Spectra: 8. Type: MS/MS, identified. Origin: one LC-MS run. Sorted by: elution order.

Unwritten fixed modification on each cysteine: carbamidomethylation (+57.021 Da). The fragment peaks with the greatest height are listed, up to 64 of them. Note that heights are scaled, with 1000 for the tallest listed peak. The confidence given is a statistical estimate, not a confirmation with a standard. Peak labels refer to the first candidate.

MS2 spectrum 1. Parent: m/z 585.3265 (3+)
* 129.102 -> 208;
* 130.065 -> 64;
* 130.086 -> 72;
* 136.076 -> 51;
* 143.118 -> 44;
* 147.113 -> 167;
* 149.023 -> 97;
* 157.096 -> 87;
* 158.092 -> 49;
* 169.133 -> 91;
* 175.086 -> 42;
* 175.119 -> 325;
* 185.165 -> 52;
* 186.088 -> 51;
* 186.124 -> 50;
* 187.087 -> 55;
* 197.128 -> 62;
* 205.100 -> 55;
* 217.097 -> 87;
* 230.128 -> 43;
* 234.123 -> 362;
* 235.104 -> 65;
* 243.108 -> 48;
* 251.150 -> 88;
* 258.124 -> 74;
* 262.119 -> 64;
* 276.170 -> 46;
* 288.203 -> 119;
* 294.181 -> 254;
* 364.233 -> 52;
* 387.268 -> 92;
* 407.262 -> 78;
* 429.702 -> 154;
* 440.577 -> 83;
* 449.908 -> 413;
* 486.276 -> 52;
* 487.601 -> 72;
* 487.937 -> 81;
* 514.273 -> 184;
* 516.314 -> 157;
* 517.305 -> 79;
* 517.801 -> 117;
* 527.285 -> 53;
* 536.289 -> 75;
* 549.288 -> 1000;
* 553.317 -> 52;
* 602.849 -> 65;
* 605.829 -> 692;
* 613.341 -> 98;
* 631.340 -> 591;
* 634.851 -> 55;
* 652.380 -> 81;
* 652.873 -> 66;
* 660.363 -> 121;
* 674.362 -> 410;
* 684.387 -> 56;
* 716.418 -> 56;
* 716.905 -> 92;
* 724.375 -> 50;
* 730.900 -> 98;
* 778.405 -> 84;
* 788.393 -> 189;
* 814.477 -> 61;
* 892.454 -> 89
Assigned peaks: y1 +K 147.11; y2 +F 294.18; y3 +L 407.26; b10(2+) 549.29; b11(2+) +I 605.83; b12(2+) +H 674.36; b13(2+) +L 730.90; y1-18 129.10; y1-17 130.09; y2-18 276.17; y10-17(2+) 527.29; b6-17 724.38; int. IHL 364.23
Rank 1: RLREEGIAGDIHLFK, probable, 90%
Backbone bonds with an ion: 5 of 14

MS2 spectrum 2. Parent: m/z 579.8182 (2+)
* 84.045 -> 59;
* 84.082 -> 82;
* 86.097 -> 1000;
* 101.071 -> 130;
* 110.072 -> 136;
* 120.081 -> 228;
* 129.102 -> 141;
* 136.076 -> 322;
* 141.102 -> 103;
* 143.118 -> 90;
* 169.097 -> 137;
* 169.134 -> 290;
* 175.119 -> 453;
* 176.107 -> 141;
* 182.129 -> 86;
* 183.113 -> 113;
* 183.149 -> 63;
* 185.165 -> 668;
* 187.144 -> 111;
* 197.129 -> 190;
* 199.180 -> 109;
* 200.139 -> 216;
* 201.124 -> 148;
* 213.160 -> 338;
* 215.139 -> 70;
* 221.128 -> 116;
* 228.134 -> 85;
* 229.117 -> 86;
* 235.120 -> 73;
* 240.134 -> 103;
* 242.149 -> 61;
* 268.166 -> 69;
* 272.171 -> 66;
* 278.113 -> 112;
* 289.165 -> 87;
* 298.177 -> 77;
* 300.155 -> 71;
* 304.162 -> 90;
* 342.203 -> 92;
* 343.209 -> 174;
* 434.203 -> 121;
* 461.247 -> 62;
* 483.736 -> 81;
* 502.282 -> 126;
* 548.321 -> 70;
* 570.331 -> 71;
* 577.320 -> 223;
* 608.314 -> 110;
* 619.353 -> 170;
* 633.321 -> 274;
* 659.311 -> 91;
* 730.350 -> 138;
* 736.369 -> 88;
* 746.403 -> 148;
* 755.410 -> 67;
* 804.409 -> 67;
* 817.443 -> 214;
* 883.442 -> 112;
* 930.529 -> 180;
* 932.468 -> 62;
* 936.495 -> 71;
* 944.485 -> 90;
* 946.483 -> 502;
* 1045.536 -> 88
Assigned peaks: y1 +R 175.12; y2 +E 304.16; y5 +SIE 633.32; y6 +I 746.40; y7 +A 817.44; y8 +E 946.48; b2 +IV 213.16; b3 +E 342.20; a2 185.17; int. VEA 300.16; immonium E-18 84.05; immonium L/I 86.10
Rank 1: IVEAISIEER, probable, 90%
Backbone bonds with an ion: 6 of 9
Likely also present: ITTLAAYSYR, charge 2, m/z 579.81; its peaks: b2 215.14; y5 659.31; y6 730.35; y8 944.49; y9 1045.54

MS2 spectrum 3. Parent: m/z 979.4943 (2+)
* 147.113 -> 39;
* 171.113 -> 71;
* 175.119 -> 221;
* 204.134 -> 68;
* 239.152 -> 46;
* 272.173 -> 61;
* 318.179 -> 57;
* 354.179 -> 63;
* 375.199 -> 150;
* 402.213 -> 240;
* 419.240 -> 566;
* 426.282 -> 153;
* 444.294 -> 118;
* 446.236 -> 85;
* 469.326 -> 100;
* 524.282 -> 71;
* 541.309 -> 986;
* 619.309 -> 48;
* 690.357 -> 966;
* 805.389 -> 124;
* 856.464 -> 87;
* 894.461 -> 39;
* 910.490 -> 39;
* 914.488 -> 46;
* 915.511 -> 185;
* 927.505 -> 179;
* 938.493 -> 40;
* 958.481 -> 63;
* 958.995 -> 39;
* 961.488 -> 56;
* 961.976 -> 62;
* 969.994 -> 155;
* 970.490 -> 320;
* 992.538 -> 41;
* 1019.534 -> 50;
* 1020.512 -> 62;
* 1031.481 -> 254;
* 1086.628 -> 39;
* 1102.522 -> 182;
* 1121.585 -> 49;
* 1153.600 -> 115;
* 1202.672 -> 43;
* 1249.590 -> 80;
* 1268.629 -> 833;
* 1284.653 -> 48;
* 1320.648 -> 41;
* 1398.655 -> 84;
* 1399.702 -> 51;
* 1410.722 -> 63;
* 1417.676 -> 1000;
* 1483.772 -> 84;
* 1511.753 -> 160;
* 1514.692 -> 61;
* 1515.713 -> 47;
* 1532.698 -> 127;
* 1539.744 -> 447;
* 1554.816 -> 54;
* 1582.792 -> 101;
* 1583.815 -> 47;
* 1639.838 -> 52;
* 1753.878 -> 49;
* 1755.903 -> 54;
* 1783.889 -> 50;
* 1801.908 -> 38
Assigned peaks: y1 +R 175.12; y3 +PF 419.24; y6 +AAE 690.36; y7 +D 805.39; y9 +PE 1031.48; y10 +A 1102.52; y11 +F 1249.59; y13 +PA 1417.68; y14 +D 1532.70; b2 +AV 171.11; b4 +VR 426.28; b5 +D 541.31; b8 +PAF 856.46; b9 +A 927.51; b11 +PE 1153.60; b12 +D 1268.63; b15 +AAE 1539.74; y3-17 402.21; y14-18 1514.69; b5-17 524.28; a15 1511.75; p-18(2+) 970.49
Rank 1: AVVRDPAFAPEDAAEPFR, secure, 99%
Backbone bonds with an ion: 10 of 17

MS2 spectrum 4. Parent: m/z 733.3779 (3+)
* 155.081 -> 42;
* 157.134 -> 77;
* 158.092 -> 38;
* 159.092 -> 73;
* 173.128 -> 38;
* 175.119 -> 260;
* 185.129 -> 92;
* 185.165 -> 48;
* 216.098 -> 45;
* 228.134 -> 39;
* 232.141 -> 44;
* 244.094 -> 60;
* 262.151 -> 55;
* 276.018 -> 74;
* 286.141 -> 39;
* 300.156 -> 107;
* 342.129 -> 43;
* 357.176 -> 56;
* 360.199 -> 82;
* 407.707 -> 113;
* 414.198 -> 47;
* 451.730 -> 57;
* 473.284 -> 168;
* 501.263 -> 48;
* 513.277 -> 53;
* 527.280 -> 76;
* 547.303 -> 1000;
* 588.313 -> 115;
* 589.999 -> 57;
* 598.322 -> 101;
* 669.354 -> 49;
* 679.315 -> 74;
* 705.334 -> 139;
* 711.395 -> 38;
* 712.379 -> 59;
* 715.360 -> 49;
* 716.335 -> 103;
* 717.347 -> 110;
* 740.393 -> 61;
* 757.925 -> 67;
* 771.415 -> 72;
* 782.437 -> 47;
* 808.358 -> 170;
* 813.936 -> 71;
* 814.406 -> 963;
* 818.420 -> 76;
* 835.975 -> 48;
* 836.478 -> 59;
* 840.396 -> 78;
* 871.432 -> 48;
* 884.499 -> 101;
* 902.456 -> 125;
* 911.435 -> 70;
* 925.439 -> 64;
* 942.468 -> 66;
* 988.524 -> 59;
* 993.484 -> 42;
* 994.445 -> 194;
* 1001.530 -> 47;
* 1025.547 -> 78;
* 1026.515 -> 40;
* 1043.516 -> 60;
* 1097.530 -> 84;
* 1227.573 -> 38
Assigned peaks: y1 +R 175.12; y2 +G 232.14; y4 +GA 360.20; y5 +L 473.28; y6 +D 588.31; y7 +E 717.35; y8 +P 814.41; y8(2+) 407.71; y9 +Q 942.47; y10 +T 1043.52; b2 +LA 185.13; b3 +D 300.16; b6 +AGV 527.28; b7 +A 598.32; b8 +L 711.40; b9 +A 782.44; y1-17 158.09; y6-17(2+) 286.14; y9-17 925.44; y12-17 1227.57; a2 157.13; int. NT 216.10; int. AGV 228.13; int. DAG 244.09; int. PED 342.13; int. DLGA 357.18
Rank 1: LADAGVALAATSNTQPEDLGAGR, probable, 90%
Backbone bonds with an ion: 15 of 22

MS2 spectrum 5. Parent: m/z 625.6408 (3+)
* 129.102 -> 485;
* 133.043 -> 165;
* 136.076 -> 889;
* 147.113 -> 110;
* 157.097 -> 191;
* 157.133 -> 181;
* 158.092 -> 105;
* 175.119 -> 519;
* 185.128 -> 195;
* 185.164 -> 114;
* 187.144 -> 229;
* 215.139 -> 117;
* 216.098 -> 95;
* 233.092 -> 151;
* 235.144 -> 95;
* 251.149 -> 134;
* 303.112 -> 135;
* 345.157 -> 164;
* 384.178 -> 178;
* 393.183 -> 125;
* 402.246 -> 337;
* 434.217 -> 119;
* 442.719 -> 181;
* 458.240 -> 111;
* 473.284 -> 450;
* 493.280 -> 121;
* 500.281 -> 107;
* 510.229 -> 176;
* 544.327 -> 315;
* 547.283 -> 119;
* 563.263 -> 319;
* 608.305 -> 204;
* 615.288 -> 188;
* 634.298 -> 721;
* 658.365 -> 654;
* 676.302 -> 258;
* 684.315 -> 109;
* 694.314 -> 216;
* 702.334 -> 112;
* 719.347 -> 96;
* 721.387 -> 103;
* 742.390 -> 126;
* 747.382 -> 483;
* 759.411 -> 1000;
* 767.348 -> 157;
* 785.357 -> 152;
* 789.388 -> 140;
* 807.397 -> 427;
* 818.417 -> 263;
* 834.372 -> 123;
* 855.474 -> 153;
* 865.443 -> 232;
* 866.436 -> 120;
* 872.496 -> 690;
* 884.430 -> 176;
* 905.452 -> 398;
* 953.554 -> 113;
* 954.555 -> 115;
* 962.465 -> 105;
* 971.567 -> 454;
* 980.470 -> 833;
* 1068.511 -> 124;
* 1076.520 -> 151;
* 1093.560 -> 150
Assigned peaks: y1 +R 175.12; y3 +QM 434.22; y4 +E 563.26; y5 +A 634.30; y6 +L 747.38; y7 +A 818.42; y8 +S 905.45; y9 +Y 1068.51; b2 +LH 251.15; b5 +SGD 510.23; b7 +PS 694.31; b8 +L 807.40; y1-17 158.09; b7-18 676.30; b8-18 789.39; immonium Y 136.08
Rank 1: LHSGDPSLYSALAEQMR, secure, 99%
Backbone bonds with an ion: 11 of 16
Likely also present: LACAAGASTVVLTNAAGGLR, charge 3, m/z 625.00; its peaks: b2 185.13; b3 345.16; y4 402.25; y5 473.28; b7 615.29; y7 658.37; y8 759.41; y9 872.50; y10 971.57

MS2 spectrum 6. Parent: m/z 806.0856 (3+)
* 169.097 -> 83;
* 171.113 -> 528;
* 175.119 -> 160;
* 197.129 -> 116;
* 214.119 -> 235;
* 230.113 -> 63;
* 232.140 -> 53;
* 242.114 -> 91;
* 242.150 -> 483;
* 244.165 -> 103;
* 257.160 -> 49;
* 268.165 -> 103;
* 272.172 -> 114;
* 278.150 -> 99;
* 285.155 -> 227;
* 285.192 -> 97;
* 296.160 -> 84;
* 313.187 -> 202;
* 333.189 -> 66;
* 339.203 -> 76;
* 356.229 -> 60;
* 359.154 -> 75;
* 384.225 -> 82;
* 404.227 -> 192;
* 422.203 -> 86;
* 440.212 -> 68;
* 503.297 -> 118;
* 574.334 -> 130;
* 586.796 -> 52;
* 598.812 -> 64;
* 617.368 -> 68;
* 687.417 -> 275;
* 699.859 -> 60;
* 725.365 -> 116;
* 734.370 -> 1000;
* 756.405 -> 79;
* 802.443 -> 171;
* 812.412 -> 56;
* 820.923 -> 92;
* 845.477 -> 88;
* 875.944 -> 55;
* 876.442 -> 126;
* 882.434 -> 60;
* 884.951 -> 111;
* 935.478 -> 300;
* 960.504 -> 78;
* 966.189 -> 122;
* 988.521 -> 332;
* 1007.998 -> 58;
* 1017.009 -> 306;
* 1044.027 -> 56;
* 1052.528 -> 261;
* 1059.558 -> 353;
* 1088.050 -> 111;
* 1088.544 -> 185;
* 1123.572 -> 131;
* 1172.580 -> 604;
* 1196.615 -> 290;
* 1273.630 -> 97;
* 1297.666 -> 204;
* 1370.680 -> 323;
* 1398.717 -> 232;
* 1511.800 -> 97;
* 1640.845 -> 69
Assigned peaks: y1 +R 175.12; y2 +G 232.14; y3 +T 333.19; y4 +A 404.23; y5 +V 503.30; y6 +A 574.33; y7 +L 687.42; y8 +D 802.44; y9 +W 988.52; y10 +A 1059.56; y11 +H 1196.62; y11(2+) 598.81; y12 +T 1297.67; y13 +T 1398.72; y13(2+) 699.86; y14 +L 1511.80; y14(2+) 756.41; y15 +E 1640.85; y15(2+) 820.92; y16(2+) +Q 884.95; y17(2+) +T 935.48; y18(2+) +Y 1017.01; y19(2+) +A 1052.53; y20(2+) +A 1088.05; y21(2+) +A 1123.57; b2 +VA 171.11; b3 +A 242.15; b4 +A 313.19; b5 +A 384.23; y15-17(2+) 812.41; y16-18(2+) 875.94; y16-17(2+) 876.44; y18-18(2+) 1008.00; a4 285.19; a5 356.23; int. AAA 214.12; int. TQ 230.11; int. AAAA 285.16; int. TQE 359.15; y20(2+) 13C 1088.54
Rank 1: VAAAAYTQELTTHAWDLAVATGR, probable, 90%
Backbone bonds with an ion: 21 of 22
Likely also present: SGPPTPDDLDELLSR, charge 2, m/z 806.40; its peaks: b3 242.11; b5 440.21; y7 845.48; y8 960.50; y10 1172.58; y11 1273.63; y12 1370.68

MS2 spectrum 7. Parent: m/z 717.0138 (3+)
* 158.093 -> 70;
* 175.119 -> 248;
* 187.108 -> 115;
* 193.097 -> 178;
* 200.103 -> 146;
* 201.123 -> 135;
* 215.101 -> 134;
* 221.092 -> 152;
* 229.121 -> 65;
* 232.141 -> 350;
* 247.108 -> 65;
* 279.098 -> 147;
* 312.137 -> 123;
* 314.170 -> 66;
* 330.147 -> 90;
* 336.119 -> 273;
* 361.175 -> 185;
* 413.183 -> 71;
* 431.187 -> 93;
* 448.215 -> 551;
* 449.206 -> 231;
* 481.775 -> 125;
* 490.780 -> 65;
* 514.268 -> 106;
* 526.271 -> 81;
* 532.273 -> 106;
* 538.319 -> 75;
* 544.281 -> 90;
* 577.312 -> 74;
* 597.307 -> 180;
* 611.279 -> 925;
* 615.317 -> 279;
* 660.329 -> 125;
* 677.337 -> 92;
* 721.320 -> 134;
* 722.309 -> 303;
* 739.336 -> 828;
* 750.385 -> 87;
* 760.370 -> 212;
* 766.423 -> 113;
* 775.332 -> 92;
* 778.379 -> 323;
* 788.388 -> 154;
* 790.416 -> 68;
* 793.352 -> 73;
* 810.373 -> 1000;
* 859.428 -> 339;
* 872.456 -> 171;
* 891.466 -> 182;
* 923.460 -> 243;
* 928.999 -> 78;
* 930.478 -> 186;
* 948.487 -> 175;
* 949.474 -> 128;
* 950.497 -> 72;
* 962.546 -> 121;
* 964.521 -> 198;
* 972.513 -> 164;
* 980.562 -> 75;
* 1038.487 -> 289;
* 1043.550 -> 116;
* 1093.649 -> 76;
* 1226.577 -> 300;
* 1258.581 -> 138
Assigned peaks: y1 +R 175.12; y2 +G 232.14; y4 +SE 448.22; y5 +Y 611.28; y6 +Q 739.34; y7 +A 810.37; y8 +L 923.46; y9 +D 1038.49; y11 +GY 1258.58; b3 +TPM 330.15; b5 +TL 544.28; b6 +A 615.32; b7 +Y 778.38; b8 +L 891.47; b9 +G 948.49; b11 +YD 1226.58; y1-17 158.09; y4-17 431.19; y6-18 721.32; y6-17 722.31; y7-17 793.35; b3-18 312.14; b4-18 413.18; b5-18 526.27; b6-18 597.31; b7-18 760.37; b9-18 930.48; a7 750.39; int. GY-28 193.10; int. AQ 200.10; int. GY 221.09; int. YD 279.10; int. GYD 336.12; int. LGYD 449.21; int. PMTLA 514.27; int. PMTLAY 677.34
Rank 1: TPMTLAYLGYDLAQYSEGR, secure, 99%
Backbone bonds with an ion: 14 of 18

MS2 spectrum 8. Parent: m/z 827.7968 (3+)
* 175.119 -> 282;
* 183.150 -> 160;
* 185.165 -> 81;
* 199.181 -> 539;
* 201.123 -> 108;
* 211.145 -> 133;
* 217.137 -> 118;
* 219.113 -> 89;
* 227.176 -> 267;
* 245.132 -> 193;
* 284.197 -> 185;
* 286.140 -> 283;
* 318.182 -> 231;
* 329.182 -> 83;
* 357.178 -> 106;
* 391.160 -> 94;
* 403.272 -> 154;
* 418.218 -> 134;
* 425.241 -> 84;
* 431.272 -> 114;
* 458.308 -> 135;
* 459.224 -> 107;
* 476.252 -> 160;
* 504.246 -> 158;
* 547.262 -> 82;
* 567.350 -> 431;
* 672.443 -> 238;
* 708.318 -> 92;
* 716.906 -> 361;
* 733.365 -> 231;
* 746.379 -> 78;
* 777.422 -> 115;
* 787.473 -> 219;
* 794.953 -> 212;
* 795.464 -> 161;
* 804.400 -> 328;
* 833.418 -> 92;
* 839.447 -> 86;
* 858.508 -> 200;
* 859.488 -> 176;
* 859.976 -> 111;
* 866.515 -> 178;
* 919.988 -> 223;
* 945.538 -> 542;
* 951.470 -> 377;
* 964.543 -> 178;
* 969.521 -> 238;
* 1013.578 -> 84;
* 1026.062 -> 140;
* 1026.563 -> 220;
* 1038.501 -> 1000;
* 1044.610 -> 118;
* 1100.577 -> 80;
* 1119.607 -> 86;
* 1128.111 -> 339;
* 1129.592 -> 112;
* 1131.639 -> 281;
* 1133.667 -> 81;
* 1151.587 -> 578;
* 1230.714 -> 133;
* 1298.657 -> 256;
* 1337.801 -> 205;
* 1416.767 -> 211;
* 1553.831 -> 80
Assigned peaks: y1 +R 175.12; y4 +ALV 458.31; y6 +TL 672.44; y7 +D 787.47; y8 +A 858.51; y9 +S 945.54; y10 +V 1044.61; y11 +S 1131.64; y12 +V 1230.71; y14 +GE 1416.77; y15 +H 1553.83; y15(2+) 777.42; y18(2+) +GLD 919.99; y19(2+) +V 969.52; y20(2+) +L 1026.06; y22(2+) +GF 1128.11; b2 +LL 227.18; b3 +G 284.20; b4 +F 431.27; y22-17(2+) 1119.61; a2 199.18; a4 403.27; int. LGF 318.18; y20(2+) 13C 1026.56
Rank 1: LLGFLVGLDHGEVSVSADTLALVR, secure, 99%
Backbone bonds with an ion: 16 of 23
Likely also present: LGDAFLSFASVEGWR, charge 2, m/z 827.91; its peaks: b3 286.14; b4 357.18; y3 418.22; b5 504.25; y4 547.26; y6 733.37; y7 804.40; y8 951.47; y9 1038.50; y10 1151.59; y11 1298.66

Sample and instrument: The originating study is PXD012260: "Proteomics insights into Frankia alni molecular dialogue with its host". The biological material was derived from Frankia alni ACN14a. Protease for the digest: trypsin. Spectra were acquired on Q Exactive.